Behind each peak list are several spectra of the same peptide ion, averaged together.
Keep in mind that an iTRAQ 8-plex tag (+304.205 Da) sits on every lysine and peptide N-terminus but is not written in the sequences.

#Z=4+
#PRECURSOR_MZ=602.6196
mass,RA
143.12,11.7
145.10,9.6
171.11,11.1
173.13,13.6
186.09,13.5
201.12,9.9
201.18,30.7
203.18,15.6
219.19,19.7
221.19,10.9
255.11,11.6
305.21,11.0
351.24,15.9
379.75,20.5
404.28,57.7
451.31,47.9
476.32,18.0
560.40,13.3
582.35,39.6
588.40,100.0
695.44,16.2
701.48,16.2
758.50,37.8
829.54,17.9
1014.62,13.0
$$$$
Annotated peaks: 451.31: y1, 582.35: y2, 695.44: y3, 404.28: b1, 588.40: b3, 701.48: b4, 758.50: b5, 829.54: b6, 1014.62: b9, 560.40: a3, 143.12: LG-CO internal, 171.11: LG internal, 173.13: SL-CO internal, 186.09: GQ internal, 201.12: SL internal, 305.21: intact tag
Candidate sequences:
1) VAILGAAGGIGQSLSLLMK (99%)
Mods: only the fixed ones; Molecular formula: C94[13C]14H191N27[15N]2O29S; Matched intensity: 74%; Protein match: Malate dehydrogenase 2, peroxisomal (PMDH2, Q9ZP05); Location: 45-63; Residues the ladder does not order: A2-I3, A7-G9, I10-L16

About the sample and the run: Organism(s): Arabidopsis thaliana. Precursors were fragmented using HCD.